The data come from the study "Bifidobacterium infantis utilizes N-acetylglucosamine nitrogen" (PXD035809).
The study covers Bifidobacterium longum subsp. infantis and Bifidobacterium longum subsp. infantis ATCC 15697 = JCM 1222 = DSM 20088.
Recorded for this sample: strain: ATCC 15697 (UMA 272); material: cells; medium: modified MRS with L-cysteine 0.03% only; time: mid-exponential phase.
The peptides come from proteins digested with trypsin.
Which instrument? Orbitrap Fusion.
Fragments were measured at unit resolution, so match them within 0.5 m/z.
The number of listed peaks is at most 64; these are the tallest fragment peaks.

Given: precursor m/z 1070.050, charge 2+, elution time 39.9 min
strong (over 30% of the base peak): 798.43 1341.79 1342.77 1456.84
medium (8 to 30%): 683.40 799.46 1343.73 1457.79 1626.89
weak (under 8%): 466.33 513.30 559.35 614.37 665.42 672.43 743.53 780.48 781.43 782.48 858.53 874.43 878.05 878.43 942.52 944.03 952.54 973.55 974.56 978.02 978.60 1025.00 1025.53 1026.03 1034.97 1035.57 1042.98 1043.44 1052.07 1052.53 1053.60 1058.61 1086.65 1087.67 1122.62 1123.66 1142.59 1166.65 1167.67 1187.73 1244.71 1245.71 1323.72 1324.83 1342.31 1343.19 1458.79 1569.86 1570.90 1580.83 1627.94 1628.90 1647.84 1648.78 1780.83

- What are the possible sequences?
  LAAEQGIDPGTLDDALAEALR, almost certain

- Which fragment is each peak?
  y5	559.35
y6 +L	672.43
y7 +A	743.53
y8 +D	858.53
y9 +D	973.55
y10 +L	1086.65
y11 +T	1187.73
y12 +G	1244.71
y13 +P	1341.79
y14 +D	1456.84
y15 +I	1569.86
y16 +G	1626.89
y17 2+ +Q	878.05
y18 2+ +E	942.52
y19 2+ +A	978.02
b5	513.30
b7 +GI	683.40
b8 +D	798.43
b10 +PG	952.54
b11 +T	1053.60
b12 +L	1166.65
b16	1580.83
b18 +AE	1780.83
y13-H2O	1323.72
b7-H2O	665.42
b8-H2O	780.48
b8-NH3	781.43
b9-NH3	878.43
b11-H2O	1035.57
b8-NH3 M+1	782.48
b8 M+1	799.46
y9 M+1	974.56
y10 M+1	1087.67
b12 M+1	1167.67
y12 M+1	1245.71
y14 M+1	1457.79
y15 M+1	1570.90
y16 M+1	1627.94

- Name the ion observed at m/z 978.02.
  The identity of the m/z 978.02 peak is y19 2+: the last 19 residues (AEQGIDPGTLDDALAEALR), charge 2+.

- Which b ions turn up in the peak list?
  b5, b7, b8, b10, b11, b12, b16 and b18.

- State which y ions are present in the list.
  y5, y6, y7, y8, y9, y10, y11, y12, y13, y14, y15, y16, y17, y18 and y19.